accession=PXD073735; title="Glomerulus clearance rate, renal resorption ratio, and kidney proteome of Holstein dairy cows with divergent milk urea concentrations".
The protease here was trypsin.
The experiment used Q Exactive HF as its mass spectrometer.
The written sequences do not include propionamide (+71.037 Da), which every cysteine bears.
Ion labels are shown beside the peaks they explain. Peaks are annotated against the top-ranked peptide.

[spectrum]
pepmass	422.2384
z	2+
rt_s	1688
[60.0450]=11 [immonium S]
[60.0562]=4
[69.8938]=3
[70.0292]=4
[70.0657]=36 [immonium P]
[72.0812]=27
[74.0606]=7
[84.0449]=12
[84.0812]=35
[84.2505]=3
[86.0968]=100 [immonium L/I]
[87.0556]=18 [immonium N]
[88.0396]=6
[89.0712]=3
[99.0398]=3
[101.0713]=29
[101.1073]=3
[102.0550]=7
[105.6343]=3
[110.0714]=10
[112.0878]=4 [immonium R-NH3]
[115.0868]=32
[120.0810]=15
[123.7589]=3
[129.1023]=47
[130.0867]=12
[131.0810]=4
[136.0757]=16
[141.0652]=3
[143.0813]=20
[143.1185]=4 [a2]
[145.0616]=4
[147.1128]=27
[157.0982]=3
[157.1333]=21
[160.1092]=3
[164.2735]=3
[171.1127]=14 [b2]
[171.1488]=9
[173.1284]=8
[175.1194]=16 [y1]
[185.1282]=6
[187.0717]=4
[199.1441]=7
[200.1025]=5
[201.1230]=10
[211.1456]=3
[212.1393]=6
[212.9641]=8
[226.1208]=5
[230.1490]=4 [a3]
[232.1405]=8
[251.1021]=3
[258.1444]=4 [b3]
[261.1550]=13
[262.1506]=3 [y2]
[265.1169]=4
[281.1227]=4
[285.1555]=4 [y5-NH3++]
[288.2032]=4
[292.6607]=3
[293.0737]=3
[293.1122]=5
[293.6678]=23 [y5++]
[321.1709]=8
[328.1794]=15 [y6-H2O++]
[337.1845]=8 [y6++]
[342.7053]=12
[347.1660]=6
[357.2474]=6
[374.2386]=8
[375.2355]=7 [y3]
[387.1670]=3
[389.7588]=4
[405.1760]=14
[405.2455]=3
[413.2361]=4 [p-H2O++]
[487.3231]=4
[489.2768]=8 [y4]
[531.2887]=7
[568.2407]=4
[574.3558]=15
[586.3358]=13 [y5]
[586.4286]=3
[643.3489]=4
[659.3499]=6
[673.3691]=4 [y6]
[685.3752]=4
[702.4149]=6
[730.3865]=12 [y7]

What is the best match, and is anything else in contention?
LGSPNLSR [secure]

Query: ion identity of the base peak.
m/z 86.0968 is immonium L/I: the immonium ion of leucine or isoleucine.

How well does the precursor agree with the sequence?
Using the theoretical m/z of 422.2378, one obtains an error of +1.5 ppm.

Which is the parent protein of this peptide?
RIPOR family member 3 (RIPOR3, A0A3Q1LU26), residues 640 to 647.

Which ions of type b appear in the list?
b2 and b3.